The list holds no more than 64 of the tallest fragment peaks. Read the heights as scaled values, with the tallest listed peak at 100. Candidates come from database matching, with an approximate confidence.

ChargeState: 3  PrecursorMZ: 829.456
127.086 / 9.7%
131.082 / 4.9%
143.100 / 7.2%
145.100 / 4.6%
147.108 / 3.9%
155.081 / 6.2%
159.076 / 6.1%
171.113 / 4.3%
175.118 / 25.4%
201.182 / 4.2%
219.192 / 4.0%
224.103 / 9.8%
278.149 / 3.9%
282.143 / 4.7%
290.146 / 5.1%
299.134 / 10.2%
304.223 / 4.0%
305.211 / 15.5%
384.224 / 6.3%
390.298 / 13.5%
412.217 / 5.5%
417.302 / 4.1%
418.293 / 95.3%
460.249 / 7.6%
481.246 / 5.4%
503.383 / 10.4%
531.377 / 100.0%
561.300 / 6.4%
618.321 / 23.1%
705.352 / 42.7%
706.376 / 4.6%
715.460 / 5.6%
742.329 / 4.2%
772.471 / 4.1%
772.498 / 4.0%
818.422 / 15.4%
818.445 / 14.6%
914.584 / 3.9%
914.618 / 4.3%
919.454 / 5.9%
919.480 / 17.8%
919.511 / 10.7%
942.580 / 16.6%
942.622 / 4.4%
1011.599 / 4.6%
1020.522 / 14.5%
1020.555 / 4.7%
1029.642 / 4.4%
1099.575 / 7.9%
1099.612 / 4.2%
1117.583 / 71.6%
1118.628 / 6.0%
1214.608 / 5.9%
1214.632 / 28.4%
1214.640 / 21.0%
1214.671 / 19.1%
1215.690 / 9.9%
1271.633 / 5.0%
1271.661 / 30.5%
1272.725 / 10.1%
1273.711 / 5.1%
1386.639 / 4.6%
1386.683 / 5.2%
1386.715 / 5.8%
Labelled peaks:
* 175.118 = y1
* 290.146 = y2
* 460.249 = y4
* 561.300 = y5
* 618.321 = y6
* 705.352 = y7
* 818.445 = y8
* 919.480 = y9
* 1020.522 = y10
* 1117.583 = y11
* 1214.640 = y12
* 1271.661 = y13
* 1386.683 = y14
* 418.293 = b1
* 531.377 = b2
* 715.460 = b4
* 772.498 = b5
* 942.580 = b7
* 1029.642 = b8
* 1215.690 = b10
* 1272.725 = b11
* 1099.575 = y11-H2O
* 1011.599 = b8-H2O
* 390.298 = a1
* 503.383 = a2
* 127.086 = internal GP-CO
* 131.082 = internal SA-CO
* 155.081 = internal GP
* 159.076 = internal SA
* 171.113 = internal GI
* 299.134 = internal PSGG
* 412.217 = internal PSGGI
* 305.211 = whole tag
Sequences that fit:
- [iTRAQ8plex]-ILPSGGISADGPPTTLSGTGIDR | very strong, 99%
Chemical formula: C100[13C]7H180N29[15N]O37 | Theoretical neutral mass: 2485.3331 Da | Backbone bonds with an ion: 19 of 22 | Observed mass: 2485.346 Da | Order not fixed by the main ion series: P3-S4, G6-I7, G20-I21

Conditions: Taxonomy: Arachis hypogaea. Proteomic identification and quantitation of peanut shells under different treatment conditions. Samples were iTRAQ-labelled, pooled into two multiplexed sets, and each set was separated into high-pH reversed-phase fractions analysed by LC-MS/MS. Sample details: run type: fraction series; material: shell; extract: high-pH reversed-phase peptide fraction; itraq channels: mixed treatment conditions. Protease used: trypsin. The measurements were made on TripleTOF 5600.